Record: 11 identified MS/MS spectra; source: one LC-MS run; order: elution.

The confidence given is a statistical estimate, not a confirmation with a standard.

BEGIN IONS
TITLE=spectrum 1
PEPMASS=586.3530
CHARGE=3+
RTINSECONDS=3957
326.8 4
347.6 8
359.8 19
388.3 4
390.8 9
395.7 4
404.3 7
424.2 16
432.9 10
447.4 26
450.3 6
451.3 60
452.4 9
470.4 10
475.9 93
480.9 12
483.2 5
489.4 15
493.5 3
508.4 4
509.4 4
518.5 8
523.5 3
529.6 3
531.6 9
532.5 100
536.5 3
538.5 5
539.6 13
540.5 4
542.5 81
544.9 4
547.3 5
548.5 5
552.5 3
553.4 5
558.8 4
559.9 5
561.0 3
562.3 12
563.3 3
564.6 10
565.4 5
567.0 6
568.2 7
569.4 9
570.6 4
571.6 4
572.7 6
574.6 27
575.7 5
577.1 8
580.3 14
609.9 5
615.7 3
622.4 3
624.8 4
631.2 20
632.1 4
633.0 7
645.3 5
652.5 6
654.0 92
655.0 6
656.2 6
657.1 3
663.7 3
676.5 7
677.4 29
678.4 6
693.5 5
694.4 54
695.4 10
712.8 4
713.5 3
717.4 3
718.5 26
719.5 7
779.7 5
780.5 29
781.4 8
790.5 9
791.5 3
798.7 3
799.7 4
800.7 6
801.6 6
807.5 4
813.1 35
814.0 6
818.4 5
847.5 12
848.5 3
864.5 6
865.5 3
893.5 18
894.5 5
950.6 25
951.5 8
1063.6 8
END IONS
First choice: [TMTpro]-AYLQLGINEK[TMTpro] 99%
Precursor mass error: -0.5 ppm
Share of listed intensity explained: 54%
Bond coverage: 6 of 9
Observed mass: 1756.037 Da
Stretches of unproven order: A1-Y2, L3-Q4, N8-E9
Fragment matches: 390.8: b_4^2; 432.9: y_5^2; 447.4: b_5^2; 451.3: y_1; 452.4: y_1+i; 475.9: b_6^2; 489.4: y_6^2; 532.5: b_7^2; 562.3: y_2-H2O; 609.9: y_8^2; 654.0: b_9^2; 677.4: y_3-NH3; 678.4: y_3-NH3+i; 694.4: y_3; 695.4: y_3+i; 780.5: b_4; 781.4: b_4+i; 790.5: y_4-NH3; 791.5: y_4-NH3+i; 807.5: y_4; 847.5: y_5-NH3; 848.5: y_5-NH3+i; 864.5: y_5; 865.5: y_5+i; 893.5: b_5; 894.5: b_5+i; 950.6: b_6; 951.5: b_6+i; 1063.6: b_7

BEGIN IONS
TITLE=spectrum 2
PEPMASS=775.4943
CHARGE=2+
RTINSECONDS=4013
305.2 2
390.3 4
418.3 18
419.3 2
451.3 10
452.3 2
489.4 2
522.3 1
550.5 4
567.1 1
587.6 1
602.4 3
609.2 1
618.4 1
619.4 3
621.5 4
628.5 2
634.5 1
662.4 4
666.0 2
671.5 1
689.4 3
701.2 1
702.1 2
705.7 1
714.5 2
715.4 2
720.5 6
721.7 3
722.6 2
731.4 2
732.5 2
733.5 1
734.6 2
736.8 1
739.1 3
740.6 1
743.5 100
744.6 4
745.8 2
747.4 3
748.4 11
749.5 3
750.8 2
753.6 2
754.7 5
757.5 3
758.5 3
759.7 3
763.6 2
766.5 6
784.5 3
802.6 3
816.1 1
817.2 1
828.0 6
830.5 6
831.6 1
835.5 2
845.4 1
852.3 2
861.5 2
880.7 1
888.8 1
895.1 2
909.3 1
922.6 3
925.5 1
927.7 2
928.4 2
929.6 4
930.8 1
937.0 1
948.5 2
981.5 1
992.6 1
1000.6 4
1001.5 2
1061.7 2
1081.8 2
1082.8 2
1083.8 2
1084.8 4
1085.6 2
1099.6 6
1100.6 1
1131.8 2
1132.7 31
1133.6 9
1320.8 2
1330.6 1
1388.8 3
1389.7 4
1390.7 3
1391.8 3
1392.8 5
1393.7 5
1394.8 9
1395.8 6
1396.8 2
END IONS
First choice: [TMTpro]-LPLSDVAVK[TMTpro] 99%
Precursor mass error: +0.3 ppm
Share of listed intensity explained: 31%
Bond coverage: 7 of 8
Observed mass: 1548.974 Da
Stretches of unproven order: P2-L3
Fragment matches: 390.3: a_1; 418.3: b_1; 419.3: b_1+i; 451.3: y_1; 452.3: y_1+i; 550.5: y_2; 621.5: y_3; 628.5: b_3; 715.4: b_4; 720.5: y_4; 721.7: y_4+i; 766.5: precursor-H2O^2; 830.5: b_5; 831.6: b_5+i; 922.6: y_6; 929.6: b_6; 930.8: b_6+i; 1000.6: b_7; 1001.5: b_7+i; 1099.6: b_8; 1100.6: b_8+i; 1132.7: y_8; 1133.6: y_8+i

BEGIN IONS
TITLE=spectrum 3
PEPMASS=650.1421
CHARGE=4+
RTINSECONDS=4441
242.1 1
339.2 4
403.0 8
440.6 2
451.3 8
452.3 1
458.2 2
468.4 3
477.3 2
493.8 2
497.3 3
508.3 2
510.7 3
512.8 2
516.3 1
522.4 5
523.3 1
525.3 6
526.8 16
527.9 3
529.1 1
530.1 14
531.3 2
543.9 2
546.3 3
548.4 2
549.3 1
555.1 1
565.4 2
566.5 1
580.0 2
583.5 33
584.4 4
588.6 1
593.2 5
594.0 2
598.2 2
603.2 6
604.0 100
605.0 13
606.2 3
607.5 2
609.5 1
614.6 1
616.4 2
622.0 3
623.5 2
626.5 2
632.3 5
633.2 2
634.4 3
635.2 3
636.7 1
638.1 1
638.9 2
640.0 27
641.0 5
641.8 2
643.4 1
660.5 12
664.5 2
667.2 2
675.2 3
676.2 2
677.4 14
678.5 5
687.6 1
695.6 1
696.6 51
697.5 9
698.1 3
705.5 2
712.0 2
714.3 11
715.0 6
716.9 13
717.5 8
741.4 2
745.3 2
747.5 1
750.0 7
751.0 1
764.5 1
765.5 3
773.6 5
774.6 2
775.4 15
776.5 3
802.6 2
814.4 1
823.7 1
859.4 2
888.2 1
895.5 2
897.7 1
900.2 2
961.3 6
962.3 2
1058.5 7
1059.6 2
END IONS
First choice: [TMTpro]-GDDITM[Oxidation]VLILPK[TMTpro]PEK[TMTpro] 99%
Precursor mass error: +2.4 ppm
Share of listed intensity explained: 52%
Bond coverage: 6 of 14
Observed mass: 2596.539 Da
Stretches of unproven order: G1-V7, P11-K12, P13-E14
Fragment matches: 451.3: y_1; 452.3: y_1+i; 526.8: b_7^2; 583.5: b_8^2; 604.0: y_5^2; 640.0: b_9^2; 660.5: y_6^2 or y_3-NH3; 677.4: y_3; 678.5: y_3+i; 696.6: b_10^2; 716.9: y_7^2; 773.6: y_8^2; 961.3: b_12^2

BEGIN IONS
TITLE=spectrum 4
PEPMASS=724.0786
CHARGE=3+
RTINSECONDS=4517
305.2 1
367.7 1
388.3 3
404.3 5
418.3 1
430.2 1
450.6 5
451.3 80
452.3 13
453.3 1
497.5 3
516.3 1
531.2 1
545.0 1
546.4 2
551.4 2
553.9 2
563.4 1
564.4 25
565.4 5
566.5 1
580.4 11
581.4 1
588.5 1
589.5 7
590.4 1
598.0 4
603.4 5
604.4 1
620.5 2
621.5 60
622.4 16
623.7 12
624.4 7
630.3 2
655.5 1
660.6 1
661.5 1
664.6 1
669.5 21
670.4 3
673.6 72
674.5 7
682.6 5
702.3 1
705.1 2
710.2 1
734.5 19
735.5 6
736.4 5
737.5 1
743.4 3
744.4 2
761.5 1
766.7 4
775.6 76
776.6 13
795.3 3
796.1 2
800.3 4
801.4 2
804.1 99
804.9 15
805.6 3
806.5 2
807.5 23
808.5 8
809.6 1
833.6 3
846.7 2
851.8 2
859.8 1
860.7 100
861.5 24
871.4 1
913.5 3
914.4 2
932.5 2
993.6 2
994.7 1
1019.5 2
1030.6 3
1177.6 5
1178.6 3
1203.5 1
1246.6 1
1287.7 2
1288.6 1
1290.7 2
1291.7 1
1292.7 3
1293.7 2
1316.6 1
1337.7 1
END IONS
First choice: [TMTpro]-VFANAPDSAC[Carbamidomethyl]VIGLK[TMTpro] 99%
Precursor mass error: +1.2 ppm
Share of listed intensity explained: 77%
Bond coverage: 10 of 14
Observed mass: 2169.214 Da
Stretches of unproven order: A3-N4, P6-A9
Fragment matches: 404.3: b_1; 451.3: y_1; 452.3: y_1+i; 497.5: y_6^2; 551.4: b_2; 564.4: y_2; 565.4: y_2+i; 580.4: b_9-H2O^2; 589.5: b_9^2; 603.4: y_3-H2O; 604.4: y_3-H2O+i; 621.5: y_3; 669.5: b_10^2; 673.6: y_10-H2O^2; 682.6: y_10^2; 734.5: y_4; 735.5: y_4+i; 736.4: b_4; 737.5: b_4+i; 775.6: b_12^2; 804.1: b_13^2; 807.5: b_5; 808.5: b_5+i; 833.6: y_5; 860.7: b_14^2; 993.6: y_6; 994.7: y_6+i; 1177.6: b_9; 1178.6: b_9+i

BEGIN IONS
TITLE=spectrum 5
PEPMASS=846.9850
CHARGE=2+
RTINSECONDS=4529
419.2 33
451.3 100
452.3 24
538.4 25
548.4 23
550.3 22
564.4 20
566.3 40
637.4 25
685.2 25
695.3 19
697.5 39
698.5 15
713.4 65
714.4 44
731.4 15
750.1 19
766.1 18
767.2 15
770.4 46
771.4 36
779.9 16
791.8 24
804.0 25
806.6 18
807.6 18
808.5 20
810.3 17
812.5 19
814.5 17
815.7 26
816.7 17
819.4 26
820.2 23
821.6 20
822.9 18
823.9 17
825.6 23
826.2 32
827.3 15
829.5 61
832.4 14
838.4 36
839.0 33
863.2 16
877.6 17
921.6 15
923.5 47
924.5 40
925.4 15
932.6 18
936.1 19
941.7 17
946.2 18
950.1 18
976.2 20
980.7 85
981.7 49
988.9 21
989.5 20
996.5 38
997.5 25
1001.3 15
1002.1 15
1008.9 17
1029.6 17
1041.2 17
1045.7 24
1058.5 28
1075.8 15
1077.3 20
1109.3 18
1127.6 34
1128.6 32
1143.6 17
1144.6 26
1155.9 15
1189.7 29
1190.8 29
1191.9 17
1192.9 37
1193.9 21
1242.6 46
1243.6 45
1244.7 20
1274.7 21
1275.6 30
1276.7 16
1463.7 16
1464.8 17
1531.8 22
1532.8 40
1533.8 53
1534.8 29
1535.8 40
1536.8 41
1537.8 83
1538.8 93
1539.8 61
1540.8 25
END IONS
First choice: [TMTpro]-NFFGPEFVK[TMTpro] 99%
Precursor mass error: +1.3 ppm
Share of listed intensity explained: 31%
Bond coverage: 7 of 8
Observed mass: 1691.955 Da
Stretches of unproven order: P5-E6
Fragment matches: 419.2: b_1; 451.3: y_1; 452.3: y_1+i; 538.4: a_2; 548.4: b_2-H2O; 550.3: y_2; 564.4: y_7^2; 566.3: b_2; 697.5: y_3; 698.5: y_3+i; 713.4: b_3; 770.4: b_4; 808.5: y_4-H2O; 923.5: y_5; 980.7: y_6; 981.7: y_6+i; 996.5: b_6; 997.5: b_6+i; 1127.6: y_7; 1143.6: b_7; 1242.6: b_8; 1243.6: b_8+i; 1274.7: y_8

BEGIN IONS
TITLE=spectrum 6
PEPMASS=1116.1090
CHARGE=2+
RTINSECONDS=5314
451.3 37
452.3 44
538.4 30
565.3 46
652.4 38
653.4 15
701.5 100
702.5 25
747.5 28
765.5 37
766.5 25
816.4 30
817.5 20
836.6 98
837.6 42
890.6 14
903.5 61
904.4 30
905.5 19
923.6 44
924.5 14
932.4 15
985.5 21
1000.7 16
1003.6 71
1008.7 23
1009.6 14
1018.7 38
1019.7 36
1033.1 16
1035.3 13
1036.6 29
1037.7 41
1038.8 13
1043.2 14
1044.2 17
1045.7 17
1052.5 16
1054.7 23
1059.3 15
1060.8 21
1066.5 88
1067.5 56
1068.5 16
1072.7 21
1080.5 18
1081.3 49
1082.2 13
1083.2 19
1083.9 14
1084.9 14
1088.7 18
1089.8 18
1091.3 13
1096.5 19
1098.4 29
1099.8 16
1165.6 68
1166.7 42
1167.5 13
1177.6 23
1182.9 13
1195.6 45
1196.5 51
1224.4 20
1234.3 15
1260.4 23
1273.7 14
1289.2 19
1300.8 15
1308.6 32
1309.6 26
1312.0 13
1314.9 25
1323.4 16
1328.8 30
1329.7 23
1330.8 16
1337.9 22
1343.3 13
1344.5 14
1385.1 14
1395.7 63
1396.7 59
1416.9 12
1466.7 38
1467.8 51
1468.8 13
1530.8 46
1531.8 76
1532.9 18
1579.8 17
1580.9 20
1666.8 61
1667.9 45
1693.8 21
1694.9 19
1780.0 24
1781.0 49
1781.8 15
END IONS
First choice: [TMTpro]-FISLASLEYSDYSK[TMTpro] 99%
Precursor mass error: +0.7 ppm
Share of listed intensity explained: 60%
Bond coverage: 13 of 13
Observed mass: 2230.203 Da
Stretches of unproven order: none
Fragment matches: 451.3: y_1; 452.3: b_1; 538.4: y_2; 565.3: b_2; 652.4: b_3; 653.4: b_3+i; 701.5: y_3; 702.5: y_3+i; 747.5: b_4-H2O; 765.5: b_4; 816.4: y_4; 817.5: y_4+i; 836.6: b_5; 837.6: b_5+i; 890.6: y_13^2; 903.5: y_5; 904.4: y_5+i; 923.6: b_6; 924.5: b_6+i; 1008.7: a_7; 1018.7: b_7-H2O; 1036.6: b_7; 1066.5: y_6; 1067.5: y_6+i; 1165.6: b_8; 1166.7: b_8+i; 1177.6: y_7-H2O; 1195.6: y_7; 1308.6: y_8; 1309.6: y_8+i; 1328.8: b_9; 1329.7: b_9+i; 1395.7: y_9; 1396.7: y_9+i; 1466.7: y_10; 1530.8: b_11; 1579.8: y_11; 1580.9: y_11+i; 1666.8: y_12; 1667.9: y_12+i; 1693.8: b_12; 1694.9: b_12+i; 1780.0: y_13; 1781.0: b_13; 1781.8: b_13+i

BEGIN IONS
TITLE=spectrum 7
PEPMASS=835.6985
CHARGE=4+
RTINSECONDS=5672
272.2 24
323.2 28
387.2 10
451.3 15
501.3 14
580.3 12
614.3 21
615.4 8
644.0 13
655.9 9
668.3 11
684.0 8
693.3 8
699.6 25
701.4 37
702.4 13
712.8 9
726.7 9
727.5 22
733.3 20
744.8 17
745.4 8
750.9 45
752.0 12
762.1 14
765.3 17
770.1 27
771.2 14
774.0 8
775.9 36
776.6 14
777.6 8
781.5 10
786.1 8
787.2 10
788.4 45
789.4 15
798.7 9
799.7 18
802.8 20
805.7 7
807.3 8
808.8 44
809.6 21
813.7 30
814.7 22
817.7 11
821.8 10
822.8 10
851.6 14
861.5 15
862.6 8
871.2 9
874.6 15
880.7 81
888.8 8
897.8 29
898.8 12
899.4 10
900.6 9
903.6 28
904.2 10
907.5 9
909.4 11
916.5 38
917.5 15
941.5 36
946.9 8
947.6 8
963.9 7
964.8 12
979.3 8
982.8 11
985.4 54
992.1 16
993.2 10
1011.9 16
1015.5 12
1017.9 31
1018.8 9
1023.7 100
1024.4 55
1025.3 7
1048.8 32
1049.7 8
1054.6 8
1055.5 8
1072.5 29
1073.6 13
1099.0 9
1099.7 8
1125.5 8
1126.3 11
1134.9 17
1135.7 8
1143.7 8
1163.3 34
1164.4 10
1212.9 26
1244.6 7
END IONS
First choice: [TMTpro]-SHEILSISDPQTLASVLTAGVQSSLNDPR 99%
Precursor mass error: +0.2 ppm
Share of listed intensity explained: 26%
Bond coverage: 13 of 28
Observed mass: 3338.765 Da
Stretches of unproven order: S1-D9, Q11-V16, T18-A19, P28-R29
Fragment matches: 272.2: y_2; 387.2: y_3; 501.3: y_4; 614.3: y_5; 615.4: y_5+i; 644.0: b_9^2; 701.4: y_6; 702.4: y_6+i; 788.4: y_7; 789.4: y_7+i; 899.4: y_8-NH3 or b_14^2; 916.5: y_8; 917.5: y_8+i; 979.3: y_19^2; 992.1: b_16^2; 1015.5: y_9; 1048.8: b_17^2; 1054.6: y_10-H2O; 1072.5: y_10; 1073.6: y_10+i; 1134.9: b_19^2; 1163.3: b_20^2; 1212.9: b_21^2; 1244.6: y_12

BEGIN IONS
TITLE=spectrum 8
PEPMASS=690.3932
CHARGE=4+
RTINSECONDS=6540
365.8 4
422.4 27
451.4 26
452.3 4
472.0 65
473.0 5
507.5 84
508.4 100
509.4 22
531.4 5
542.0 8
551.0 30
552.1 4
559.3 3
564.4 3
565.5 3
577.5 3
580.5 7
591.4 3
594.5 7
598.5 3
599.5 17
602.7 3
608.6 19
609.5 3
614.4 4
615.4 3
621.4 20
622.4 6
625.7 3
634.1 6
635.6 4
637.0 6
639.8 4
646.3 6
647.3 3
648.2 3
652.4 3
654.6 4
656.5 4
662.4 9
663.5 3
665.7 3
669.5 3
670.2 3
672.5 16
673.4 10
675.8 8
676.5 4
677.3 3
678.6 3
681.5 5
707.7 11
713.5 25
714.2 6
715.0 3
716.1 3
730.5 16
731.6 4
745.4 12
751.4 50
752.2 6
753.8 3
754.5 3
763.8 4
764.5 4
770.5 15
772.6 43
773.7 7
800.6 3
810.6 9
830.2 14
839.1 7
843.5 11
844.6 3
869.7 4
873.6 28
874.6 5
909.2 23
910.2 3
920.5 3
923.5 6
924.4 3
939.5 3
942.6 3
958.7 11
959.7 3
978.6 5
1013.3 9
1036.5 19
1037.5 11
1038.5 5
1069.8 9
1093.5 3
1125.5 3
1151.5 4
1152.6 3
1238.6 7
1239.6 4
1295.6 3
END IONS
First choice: [TMTpro]-LIAQIVASDPDFYSEAILGK[TMTpro] 99%
Precursor mass error: -0.5 ppm
Share of listed intensity explained: 58%
Bond coverage: 11 of 19
Observed mass: 2757.544 Da
Stretches of unproven order: L1-I2, A3-Q4, P10-A16
Fragment matches: 422.4: b_5^2; 451.4: y_1; 452.3: y_1+i; 472.0: b_6^2; 507.5: b_7^2; 508.4: y_2; 509.4: y_2+i; 531.4: b_2; 551.0: b_8^2; 608.6: b_9^2; 621.4: y_3; 622.4: y_3+i; 713.5: b_4-NH3; 730.5: b_4; 731.6: b_4+i; 772.6: y_11^2; 830.2: y_12^2; 843.5: b_5; 844.6: b_5+i; 873.6: y_13^2; 909.2: y_14^2; 942.6: b_6; 958.7: y_15^2; 1013.3: b_16^2; 1069.8: b_17^2

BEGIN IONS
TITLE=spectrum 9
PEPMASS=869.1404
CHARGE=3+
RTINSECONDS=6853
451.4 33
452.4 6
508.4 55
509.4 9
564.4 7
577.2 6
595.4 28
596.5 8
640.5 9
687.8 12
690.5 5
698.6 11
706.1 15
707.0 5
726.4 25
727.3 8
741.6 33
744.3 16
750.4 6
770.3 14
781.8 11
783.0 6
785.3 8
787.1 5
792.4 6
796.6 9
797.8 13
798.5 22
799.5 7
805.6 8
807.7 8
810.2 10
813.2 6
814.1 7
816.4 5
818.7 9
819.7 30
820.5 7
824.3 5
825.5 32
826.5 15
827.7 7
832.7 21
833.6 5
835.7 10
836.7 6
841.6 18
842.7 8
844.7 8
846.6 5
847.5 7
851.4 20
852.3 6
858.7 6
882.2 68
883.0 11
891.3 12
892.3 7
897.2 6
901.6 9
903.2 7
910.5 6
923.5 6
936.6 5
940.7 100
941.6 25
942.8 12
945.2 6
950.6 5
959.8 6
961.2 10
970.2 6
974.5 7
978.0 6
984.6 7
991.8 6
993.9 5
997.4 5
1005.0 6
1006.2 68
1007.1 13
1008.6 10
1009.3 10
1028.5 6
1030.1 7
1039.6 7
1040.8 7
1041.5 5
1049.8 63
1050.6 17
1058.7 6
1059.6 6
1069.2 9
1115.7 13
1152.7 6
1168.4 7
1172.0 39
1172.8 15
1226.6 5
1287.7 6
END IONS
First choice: [TMTpro]-QYNSEILEEAISVVMSGK[TMTpro] 90%
Precursor mass error: +1.1 ppm
Share of listed intensity explained: 48%
Bond coverage: 11 of 17
Observed mass: 2604.399 Da
Stretches of unproven order: Q1-I6
Fragment matches: 451.4: y_1; 452.4: y_1+i; 508.4: y_2; 509.4: y_2+i; 595.4: y_3; 706.1: b_9^2; 726.4: y_4; 727.3: y_4+i; 741.6: b_10^2; 797.8: b_11^2; 825.5: y_5; 826.5: y_5+i; 832.7: b_12-H2O^2; 841.6: b_12^2; 882.2: b_13-H2O^2; 891.3: b_13^2; 940.7: b_14^2; 1006.2: b_15^2; 1039.6: b_6; 1049.8: b_16^2; 1069.2: b_17-H2O^2; 1152.7: b_7

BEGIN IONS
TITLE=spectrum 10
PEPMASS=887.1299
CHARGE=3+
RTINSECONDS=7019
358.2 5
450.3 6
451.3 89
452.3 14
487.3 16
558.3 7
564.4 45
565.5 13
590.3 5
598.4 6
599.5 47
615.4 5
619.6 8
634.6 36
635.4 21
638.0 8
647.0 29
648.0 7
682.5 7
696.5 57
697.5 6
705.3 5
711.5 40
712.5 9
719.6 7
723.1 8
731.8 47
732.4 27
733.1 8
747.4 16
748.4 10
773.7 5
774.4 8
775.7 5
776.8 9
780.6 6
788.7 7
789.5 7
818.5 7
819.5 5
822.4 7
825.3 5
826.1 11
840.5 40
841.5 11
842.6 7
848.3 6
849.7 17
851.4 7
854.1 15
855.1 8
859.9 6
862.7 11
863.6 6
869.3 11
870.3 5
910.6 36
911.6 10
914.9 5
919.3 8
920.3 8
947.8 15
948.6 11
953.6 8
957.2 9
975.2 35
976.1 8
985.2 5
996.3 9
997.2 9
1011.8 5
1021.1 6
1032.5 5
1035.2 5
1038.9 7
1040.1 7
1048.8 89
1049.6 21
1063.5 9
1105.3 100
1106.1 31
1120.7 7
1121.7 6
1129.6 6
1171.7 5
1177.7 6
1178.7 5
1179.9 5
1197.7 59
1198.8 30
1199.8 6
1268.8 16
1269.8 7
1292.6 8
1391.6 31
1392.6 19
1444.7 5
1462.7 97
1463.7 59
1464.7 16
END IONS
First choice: [TMTpro]-YFDM[Oxidation]WGGDVAPFIEFLK[TMTpro] 99%
Precursor mass error: -0.4 ppm
Share of listed intensity explained: 64%
Bond coverage: 11 of 16
Observed mass: 2658.368 Da
Stretches of unproven order: Y1-F2, D3-W5, P11-F12
Fragment matches: 451.3: y_1; 452.3: y_1+i; 564.4: y_2; 565.5: y_2+i; 599.5: y_7^2; 615.4: b_2; 638.0: b_8-H2O^2; 647.0: b_8^2; 696.5: b_9^2; 711.5: y_3; 712.5: y_3+i; 731.8: b_10^2; 733.1: y_10-H2O^2; 840.5: y_4; 841.5: y_4+i; 854.1: b_12^2; 910.6: b_13^2; 953.6: y_5; 975.2: b_14^2; 1048.8: b_15^2; 1063.5: b_5; 1105.3: b_16^2; 1177.7: b_7; 1178.7: b_7+i; 1197.7: y_7; 1198.8: y_7+i; 1268.8: y_8; 1269.8: y_8+i; 1292.6: b_8; 1391.6: b_9; 1392.6: b_9+i; 1444.7: b_10-H2O; 1462.7: b_10; 1463.7: b_10+i

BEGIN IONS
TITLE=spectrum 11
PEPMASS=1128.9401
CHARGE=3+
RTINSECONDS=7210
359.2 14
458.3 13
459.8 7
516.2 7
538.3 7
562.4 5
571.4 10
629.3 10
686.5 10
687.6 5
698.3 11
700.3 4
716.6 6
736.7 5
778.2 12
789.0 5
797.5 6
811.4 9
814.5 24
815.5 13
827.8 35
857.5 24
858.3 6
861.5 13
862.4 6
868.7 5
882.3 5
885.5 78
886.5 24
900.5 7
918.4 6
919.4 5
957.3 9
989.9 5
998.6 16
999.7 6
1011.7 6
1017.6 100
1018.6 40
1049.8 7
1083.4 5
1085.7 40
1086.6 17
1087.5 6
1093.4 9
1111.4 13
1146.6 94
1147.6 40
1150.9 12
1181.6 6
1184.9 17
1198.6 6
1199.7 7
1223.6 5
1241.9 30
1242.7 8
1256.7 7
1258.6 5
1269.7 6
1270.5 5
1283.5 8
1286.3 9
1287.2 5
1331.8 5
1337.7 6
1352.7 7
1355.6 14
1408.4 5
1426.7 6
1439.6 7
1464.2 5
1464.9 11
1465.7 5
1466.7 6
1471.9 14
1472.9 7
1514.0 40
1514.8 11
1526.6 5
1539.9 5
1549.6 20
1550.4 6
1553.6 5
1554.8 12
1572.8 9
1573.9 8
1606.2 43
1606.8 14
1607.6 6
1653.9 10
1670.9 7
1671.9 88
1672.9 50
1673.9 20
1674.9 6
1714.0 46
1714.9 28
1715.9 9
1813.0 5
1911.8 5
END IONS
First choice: [TMTpro]-AWDLAGVEPDITVPMSEALSIAQDIVALR 99%
Precursor mass error: +0.4 ppm
Share of listed intensity explained: 72%
Bond coverage: 20 of 28
Observed mass: 3383.798 Da
Stretches of unproven order: A1-W2, D3-A5, P9-I11, P14-E17
Fragment matches: 359.2: y_3; 458.3: y_4; 562.4: b_2; 571.4: y_5; 686.5: y_6; 687.6: y_6+i; 797.5: y_7-NH3; 814.5: y_7; 815.5: y_7+i; 857.5: y_16^2; 861.5: b_5; 862.4: b_5+i; 885.5: y_8; 886.5: y_8+i; 900.5: b_6-H2O; 918.4: b_6; 998.6: y_9; 999.7: y_9+i; 1017.6: b_7; 1018.6: b_7+i; 1085.7: y_10; 1086.6: y_10+i; 1146.6: b_8; 1147.6: b_8+i; 1150.9: b_19^2; 1184.9: y_22^2; 1198.6: y_11; 1241.9: b_21-H2O^2; 1269.7: y_12; 1270.5: y_12+i; 1286.3: b_22^2; 1464.2: b_25^2; 1471.9: b_11; 1472.9: b_11+i; 1514.0: b_26^2; 1549.6: b_27^2; 1554.8: b_12-H2O; 1572.8: b_12; 1573.9: b_12+i; 1606.2: b_28^2; 1653.9: b_13-H2O; 1671.9: b_13; 1672.9: b_13+i; 1714.0: y_16; 1714.9: y_16+i; 1813.0: y_17

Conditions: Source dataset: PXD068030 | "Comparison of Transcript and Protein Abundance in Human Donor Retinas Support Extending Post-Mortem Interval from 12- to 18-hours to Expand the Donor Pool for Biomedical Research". The sample was taken from Homo sapiens. Recorded for this sample: material: retina (macular punch inferior to fovea); mixed in multiplex: post-mortem interval 12 h and 18 h, 7 donors; fraction: high pH fraction 32% acetonitrile. The sample was digested using trypsin. The fragmentation method was CID, and the measurements were made on Orbitrap Eclipse. Fragment m/z values are accurate only to about 0.5.